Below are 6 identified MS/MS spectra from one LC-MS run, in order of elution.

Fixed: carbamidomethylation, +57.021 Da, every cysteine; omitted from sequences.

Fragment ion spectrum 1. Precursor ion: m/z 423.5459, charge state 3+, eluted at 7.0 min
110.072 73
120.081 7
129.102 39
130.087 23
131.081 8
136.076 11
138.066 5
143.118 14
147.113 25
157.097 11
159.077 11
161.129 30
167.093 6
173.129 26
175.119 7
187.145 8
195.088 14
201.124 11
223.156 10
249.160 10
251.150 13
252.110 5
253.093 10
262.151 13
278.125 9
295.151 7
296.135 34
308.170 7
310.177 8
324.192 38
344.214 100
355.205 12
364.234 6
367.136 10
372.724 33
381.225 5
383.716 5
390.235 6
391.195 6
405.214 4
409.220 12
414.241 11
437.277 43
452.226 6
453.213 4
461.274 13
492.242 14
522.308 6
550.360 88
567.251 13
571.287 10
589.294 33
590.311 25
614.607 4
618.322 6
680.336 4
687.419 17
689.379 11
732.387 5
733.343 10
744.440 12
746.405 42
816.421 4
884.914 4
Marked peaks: 110.072 Imm-H | 173.129 a2 | 175.119 y1 | 201.124 b2 | 262.151 y2 | 295.151 y5++ | 367.136 internal DHN | 391.195 y3 | 453.213 b4 | 492.242 y4 | 567.251 b5 | 571.287 y5-H2O | 589.294 y5 | 680.336 b6 | 816.421 y7
Top hit: TVDHNIPTESR, high
Protein: 3-isopropylmalate dehydratase (LEU1, P07264)
Specificity: one end was not made by the enzyme

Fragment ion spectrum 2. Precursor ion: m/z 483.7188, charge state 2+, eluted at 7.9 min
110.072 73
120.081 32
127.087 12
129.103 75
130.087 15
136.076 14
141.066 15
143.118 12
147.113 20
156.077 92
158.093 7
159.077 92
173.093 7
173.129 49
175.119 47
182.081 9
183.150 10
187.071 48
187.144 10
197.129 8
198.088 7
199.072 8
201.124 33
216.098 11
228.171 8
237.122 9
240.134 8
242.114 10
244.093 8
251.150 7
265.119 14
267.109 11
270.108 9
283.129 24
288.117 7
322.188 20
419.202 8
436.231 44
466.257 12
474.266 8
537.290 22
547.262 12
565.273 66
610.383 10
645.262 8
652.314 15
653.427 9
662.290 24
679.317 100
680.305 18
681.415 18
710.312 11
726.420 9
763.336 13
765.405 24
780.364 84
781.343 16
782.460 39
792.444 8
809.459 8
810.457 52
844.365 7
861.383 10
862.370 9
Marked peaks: 120.081 Imm-F | 158.093 y1-NH3 | 159.077 a2 | 173.093 internal AT | 175.119 y1 | 187.071 b2 | 198.088 internal TN-H2O | 216.098 internal TN | 244.093 internal NE | 270.108 b3-H2O | 288.117 b3 | 322.188 y2 | 419.202 y3-NH3 | 436.231 y3 | 547.262 y4-H2O | 565.273 y4 | 662.290 y5-NH3 | 679.317 y5 | 763.336 y6-NH3 | 780.364 y6
Top hit: DATNENFR, high
Protein: Small ribosomal subunit protein eS4B (RPS4B, P0CX36)
Specificity: one end was not made by the enzyme

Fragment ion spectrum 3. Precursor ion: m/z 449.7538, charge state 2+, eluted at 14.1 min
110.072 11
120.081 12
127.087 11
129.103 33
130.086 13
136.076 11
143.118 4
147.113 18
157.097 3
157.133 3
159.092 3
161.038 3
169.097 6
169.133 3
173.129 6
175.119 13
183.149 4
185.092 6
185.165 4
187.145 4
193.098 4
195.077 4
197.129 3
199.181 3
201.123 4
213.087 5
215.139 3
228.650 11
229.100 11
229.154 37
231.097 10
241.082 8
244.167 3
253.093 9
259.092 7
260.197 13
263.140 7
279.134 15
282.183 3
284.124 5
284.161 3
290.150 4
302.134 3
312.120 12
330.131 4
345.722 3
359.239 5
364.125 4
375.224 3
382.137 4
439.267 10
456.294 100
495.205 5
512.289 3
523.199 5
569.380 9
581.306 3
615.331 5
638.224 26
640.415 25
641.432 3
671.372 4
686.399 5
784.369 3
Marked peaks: 175.119 y1 | 228.650 y4++ | 231.097 a2 | 241.082 b2-H2O | 259.092 b2 | 282.183 internal ALP | 302.134 a3 | 312.120 b3-H2O | 330.131 b3 | 359.239 y3 | 439.267 y4-NH3 | 456.294 y4 | 569.380 y5 | 640.415 y6
Top hit: EEALPAIR, high
Protein: V-type proton ATPase subunit E (VMA4, P22203)
Specificity: one end was not made by the enzyme

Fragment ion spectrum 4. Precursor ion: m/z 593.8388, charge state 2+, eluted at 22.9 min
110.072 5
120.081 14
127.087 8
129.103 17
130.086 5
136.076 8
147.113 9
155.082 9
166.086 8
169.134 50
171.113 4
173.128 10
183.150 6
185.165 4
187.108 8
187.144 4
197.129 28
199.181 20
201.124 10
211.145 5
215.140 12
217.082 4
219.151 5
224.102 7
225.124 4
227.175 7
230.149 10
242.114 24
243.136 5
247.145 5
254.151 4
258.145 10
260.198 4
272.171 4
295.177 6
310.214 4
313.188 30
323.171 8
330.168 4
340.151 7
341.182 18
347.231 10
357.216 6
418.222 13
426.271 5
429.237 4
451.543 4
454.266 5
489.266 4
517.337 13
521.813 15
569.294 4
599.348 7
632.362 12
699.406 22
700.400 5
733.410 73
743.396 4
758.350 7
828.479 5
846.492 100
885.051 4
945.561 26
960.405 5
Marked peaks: 127.087 internal GP-CO | 129.103 y1-H2O | 130.086 y1-NH3 | 147.113 y1 | 155.082 internal GP | 169.134 internal PV-CO | 171.113 internal VA | 173.128 internal SL-CO | 187.144 internal IT-CO | 197.129 internal PV | 201.124 internal SL | 215.140 internal IT | 217.082 internal TD | 224.102 b3-H2O | 242.114 b3 | 254.151 internal GPV | 258.145 internal VAS | 260.198 y2 | 310.214 internal PVI | 313.188 a4 | 323.171 b4-H2O | 330.168 internal ITD | 341.182 b4 | 347.231 y3 | 426.271 a5 | 429.237 internal VITD | 454.266 b5 | 517.337 y5 | 521.813 y10++ | 632.362 y6 | 733.410 y7 | 828.479 y8-H2O | 846.492 y8 | 945.561 y9
Top hit: SGPVITDVASLK, high
Protein: Multifunctional protein URA2 (URA2, P07259)
Specificity: one end was not made by the enzyme

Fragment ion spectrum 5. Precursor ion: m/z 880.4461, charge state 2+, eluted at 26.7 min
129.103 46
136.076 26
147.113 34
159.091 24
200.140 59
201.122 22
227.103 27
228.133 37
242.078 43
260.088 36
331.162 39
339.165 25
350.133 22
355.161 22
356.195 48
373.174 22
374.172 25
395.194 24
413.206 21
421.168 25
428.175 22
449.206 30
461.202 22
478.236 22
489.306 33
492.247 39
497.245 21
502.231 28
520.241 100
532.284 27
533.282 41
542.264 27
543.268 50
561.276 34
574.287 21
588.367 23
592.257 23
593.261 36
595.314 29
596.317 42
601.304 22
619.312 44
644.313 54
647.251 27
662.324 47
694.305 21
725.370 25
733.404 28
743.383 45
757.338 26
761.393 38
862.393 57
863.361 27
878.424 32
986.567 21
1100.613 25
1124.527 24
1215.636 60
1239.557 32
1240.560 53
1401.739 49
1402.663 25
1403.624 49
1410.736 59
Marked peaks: 129.103 y1-H2O | 147.113 y1 | 242.078 b3-H2O | 260.088 b3 | 428.175 b5-H2O | 489.306 y4 | 588.367 y5 | 986.567 y9 | 1100.613 y10 | 1215.636 y11 | 1401.739 y13
Top hit: DSGVSVDNGNNLVQTIK, high
Protein: Bifunctional purine biosynthetic protein ADE5,7 (ADE57, P07244)
Specificity: one end was not made by the enzyme

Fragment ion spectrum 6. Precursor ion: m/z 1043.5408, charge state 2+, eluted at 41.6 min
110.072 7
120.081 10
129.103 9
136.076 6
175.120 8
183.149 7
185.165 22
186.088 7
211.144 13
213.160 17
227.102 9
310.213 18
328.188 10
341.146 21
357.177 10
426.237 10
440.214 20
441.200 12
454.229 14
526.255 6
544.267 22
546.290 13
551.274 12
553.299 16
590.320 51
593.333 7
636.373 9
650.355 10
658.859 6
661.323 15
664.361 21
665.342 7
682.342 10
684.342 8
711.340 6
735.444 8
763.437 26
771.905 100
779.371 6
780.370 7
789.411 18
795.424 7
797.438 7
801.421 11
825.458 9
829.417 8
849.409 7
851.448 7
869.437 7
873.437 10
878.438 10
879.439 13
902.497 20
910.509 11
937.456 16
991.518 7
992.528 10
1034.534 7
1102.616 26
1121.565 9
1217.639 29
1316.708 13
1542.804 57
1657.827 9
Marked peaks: 175.120 y1 | 185.165 a2 | 213.160 b2 | 227.102 internal PE | 328.188 b3 | 441.200 internal DPEV | 526.255 b5-H2O | 544.267 b5 | 546.290 y4 | 658.859 y11++ | 661.323 y5 | 771.905 y13++ | 789.411 y6 | 829.417 y14++ | 902.497 y7 | 937.456 y16++ | 1034.534 p-H2O++ | 1102.616 y9 | 1217.639 y10 | 1316.708 y11 | 1542.804 y13 | 1657.827 y14
Top hit: LVDTDPEVDSIIKDEIER, fairly high
Protein: Serine hydroxymethyltransferase, cytosolic (SHM2, P37291)
Specificity: one end was not made by the enzyme

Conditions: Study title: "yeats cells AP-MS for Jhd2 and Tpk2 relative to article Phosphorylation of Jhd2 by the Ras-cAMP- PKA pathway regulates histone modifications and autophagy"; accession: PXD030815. Source species: Saccharomyces cerevisiae. The study asks how glucose availability, via the Ras-cAMP-PKA pathway, regulates histone H3K4 trimethylation through phosphorylation of the demethylase Jhd2 by the PKA subunit Tpk2. Affinity purification-mass spectrometry of tagged Jhd2 and Tpk2 from yeast was used to find interacting proteins and to map Jhd2 phosphorylation sites (S321, S340). The sample: material: affinity-purified protein complexes from cell lysate; medium: YPD rich medium; time: grown to OD600 1.0; extract: anti-FLAG or IgG bead affinity purification, on-bead trypsin digest. Proteins were subjected to digestion with trypsin. Run on Q Exactive HF, fragmented with HCD.